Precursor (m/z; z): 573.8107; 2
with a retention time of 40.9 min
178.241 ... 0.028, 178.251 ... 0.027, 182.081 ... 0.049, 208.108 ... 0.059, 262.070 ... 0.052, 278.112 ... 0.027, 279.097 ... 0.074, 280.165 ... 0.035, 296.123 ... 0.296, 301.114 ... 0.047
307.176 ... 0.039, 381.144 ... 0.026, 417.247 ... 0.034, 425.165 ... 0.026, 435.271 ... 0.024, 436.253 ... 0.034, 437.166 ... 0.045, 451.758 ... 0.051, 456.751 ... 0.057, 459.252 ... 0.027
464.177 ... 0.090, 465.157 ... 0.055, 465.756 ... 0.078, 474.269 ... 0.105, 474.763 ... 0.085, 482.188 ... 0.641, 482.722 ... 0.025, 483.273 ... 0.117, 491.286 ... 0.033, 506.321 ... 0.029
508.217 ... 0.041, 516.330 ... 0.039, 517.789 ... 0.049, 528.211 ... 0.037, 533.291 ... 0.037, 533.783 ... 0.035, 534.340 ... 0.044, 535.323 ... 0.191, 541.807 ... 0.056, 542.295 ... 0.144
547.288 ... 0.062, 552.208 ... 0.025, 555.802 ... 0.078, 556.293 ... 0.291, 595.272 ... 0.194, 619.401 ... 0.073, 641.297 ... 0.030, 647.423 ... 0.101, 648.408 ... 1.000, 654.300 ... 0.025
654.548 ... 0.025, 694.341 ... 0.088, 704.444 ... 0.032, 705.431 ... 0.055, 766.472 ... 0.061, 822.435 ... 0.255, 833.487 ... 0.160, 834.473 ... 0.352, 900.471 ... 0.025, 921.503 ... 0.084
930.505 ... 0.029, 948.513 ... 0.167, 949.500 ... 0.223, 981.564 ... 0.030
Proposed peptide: QPVKVLGENY
Reliability: very strong
Alternative assignments: none
Bonds covered: 8 of 9
Species: Homo sapiens
Neutral mass: 1145.607 Da
Peaks accounted for:
178.241 ... 0.028 n/a, 178.251 ... 0.027 n/a, 182.081 ... 0.049 y1, 208.108 ... 0.059 b2-H2O, 262.070 ... 0.052 n/a, 278.112 ... 0.027 y2-H2O, 279.097 ... 0.074 y2-NH3, 280.165 ... 0.035 n/a, 296.123 ... 0.296 y2, 301.114 ... 0.047 internal GEN
307.176 ... 0.039 b3-H2O, 381.144 ... 0.026 n/a, 417.247 ... 0.034 b8-H2O 2+, 425.165 ... 0.026 y3, 435.271 ... 0.024 b4-H2O, 436.253 ... 0.034 b4-NH3, 437.166 ... 0.045 n/a, 451.758 ... 0.051 n/a, 456.751 ... 0.057 n/a, 459.252 ... 0.027 n/a
464.177 ... 0.090 y4-H2O, 465.157 ... 0.055 y4-NH3, 465.756 ... 0.078 n/a, 474.269 ... 0.105 b9-H2O 2+, 474.763 ... 0.085 b9-NH3 2+, 482.188 ... 0.641 y4, 482.722 ... 0.025 n/a, 483.273 ... 0.117 b9 2+, 491.286 ... 0.033 n/a, 506.321 ... 0.029 n/a
508.217 ... 0.041 n/a, 516.330 ... 0.039 n/a, 517.789 ... 0.049 n/a, 528.211 ... 0.037 n/a, 533.291 ... 0.037 n/a, 533.783 ... 0.035 n/a, 534.340 ... 0.044 b5-H2O, 535.323 ... 0.191 b5-NH3, 541.807 ... 0.056 n/a, 542.295 ... 0.144 n/a
547.288 ... 0.062 n/a, 552.208 ... 0.025 n/a, 555.802 ... 0.078 n/a, 556.293 ... 0.291 n/a, 595.272 ... 0.194 y5, 619.401 ... 0.073 n/a, 641.297 ... 0.030 n/a, 647.423 ... 0.101 b6-H2O, 648.408 ... 1.000 b6-NH3, 654.300 ... 0.025 n/a
654.548 ... 0.025 n/a, 694.341 ... 0.088 y6, 704.444 ... 0.032 b7-H2O, 705.431 ... 0.055 b7-NH3, 766.472 ... 0.061 n/a, 822.435 ... 0.255 y7, 833.487 ... 0.160 b8-H2O, 834.473 ... 0.352 b8-NH3, 900.471 ... 0.025 n/a, 921.503 ... 0.084 y8
930.505 ... 0.029 n/a, 948.513 ... 0.167 b9-NH3, 949.500 ... 0.223 n/a, 981.564 ... 0.030 n/a

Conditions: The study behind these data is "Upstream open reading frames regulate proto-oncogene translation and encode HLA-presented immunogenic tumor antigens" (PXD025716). Sampled organism(s): Homo sapiens. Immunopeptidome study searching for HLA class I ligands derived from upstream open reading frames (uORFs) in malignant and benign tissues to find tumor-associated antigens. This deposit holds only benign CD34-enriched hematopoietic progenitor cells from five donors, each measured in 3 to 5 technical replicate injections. The sample: material: CD34-enriched hematopoietic progenitor cells from mobilized blood; clinical group: benign (no hematological malignancy); extract: HLA class I peptides (W6/32 immunoaffinity); method: nano-LC-MS/MS, Orbitrap Fusion Lumos, CID, positive. Note that the peptides were measured with no protease digestion. Fragmentation technique: CID.